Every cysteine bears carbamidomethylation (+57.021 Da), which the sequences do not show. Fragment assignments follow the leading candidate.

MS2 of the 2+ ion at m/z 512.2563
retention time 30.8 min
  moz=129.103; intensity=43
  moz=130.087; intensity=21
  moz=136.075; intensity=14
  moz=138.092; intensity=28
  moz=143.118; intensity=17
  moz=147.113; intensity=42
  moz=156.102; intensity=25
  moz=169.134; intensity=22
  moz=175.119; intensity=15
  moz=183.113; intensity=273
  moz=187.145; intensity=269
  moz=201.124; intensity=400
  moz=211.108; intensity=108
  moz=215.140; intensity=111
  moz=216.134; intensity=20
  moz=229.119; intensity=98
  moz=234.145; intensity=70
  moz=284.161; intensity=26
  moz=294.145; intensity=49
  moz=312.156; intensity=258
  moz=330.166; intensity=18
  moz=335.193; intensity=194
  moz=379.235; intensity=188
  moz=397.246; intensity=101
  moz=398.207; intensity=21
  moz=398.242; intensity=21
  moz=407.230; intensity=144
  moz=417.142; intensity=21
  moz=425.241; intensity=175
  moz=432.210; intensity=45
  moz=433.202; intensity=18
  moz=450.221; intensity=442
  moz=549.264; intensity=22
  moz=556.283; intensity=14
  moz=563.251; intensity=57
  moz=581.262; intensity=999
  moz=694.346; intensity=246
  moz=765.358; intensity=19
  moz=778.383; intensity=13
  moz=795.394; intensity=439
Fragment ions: y1 147.11, y2 234.15, y3 335.19, y4 450.22, y5 581.26, y6 694.35, y7 795.39, b2 229.12, b3 330.17, y1-H2O 129.10, y1-NH3 130.09, y2-H2O 216.13, y4-H2O 432.21, y5-H2O 563.25, b2-H2O 211.11, b3-H2O 312.16, b4-H2O 425.24, b5-H2O 556.28, a2 201.12, internal TL-CO 187.15, internal TL 215.14
Best candidate: EVTLMDTSK, 0.99
Modifications: none | Formula: C42H74N10O17S | Monoisotopic mass: 1022.4954 Da | Matched intensity: 80% | From protein: Ephrin type-A receptor 1 (EPHA1, P21709) | Order not fixed by the main ion series: E1-V2

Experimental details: In terms of species, the sample is from Homo sapiens. Peptides were generated by digestion with trypsin. The fragmentation method was HCD.